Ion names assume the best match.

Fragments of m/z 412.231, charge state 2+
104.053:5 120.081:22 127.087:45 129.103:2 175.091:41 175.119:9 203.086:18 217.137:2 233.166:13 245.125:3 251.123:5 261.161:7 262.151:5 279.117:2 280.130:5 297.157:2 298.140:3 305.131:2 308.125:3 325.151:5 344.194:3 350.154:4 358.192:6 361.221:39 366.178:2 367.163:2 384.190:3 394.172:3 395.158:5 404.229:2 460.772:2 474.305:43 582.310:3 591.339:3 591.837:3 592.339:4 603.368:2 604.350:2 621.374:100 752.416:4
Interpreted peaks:
| m/z | ion |
|---|---|
| 104.053 | imm M |
| 120.081 | imm F |
| 175.091 | a2 |
| 175.119 | y1 |
| 203.086 | b2 |
| 233.166 | int FI-CO |
| 245.125 | y2-NH3 |
| 251.123 | int MF-CO |
| 261.161 | int FI |
| 262.151 | y2 |
| 279.117 | int MF |
| 344.194 | y3-NH3 |
| 350.154 | b3 |
| 361.221 | y3 |
| 474.305 | y4 |
| 603.368 | y5-H2O |
| 604.350 | y5-NH3 |
| 621.374 | y5 |
| 752.416 | y6 |
Suggested sequence: AMFIVSR
Confidence: 99%
Mods: none; Theoretical neutral mass: 822.4422 Da; Share of listed intensity explained: 75%; Cleavages seen: 6 of 6; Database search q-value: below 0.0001; Order not shown by the fragments: none

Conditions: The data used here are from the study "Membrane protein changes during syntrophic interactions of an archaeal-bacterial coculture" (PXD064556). The study's record names Nitratidesulfovibrio vulgaris str. Hildenborough and Methanococcus maripaludis S2. Experimental condition: material: whole cells; medium: CCMA medium, anaerobic, 37 °C; time: stationary phase. Enzyme: trypsin. Data were collected with HCD fragmentation on Orbitrap Exploris 480.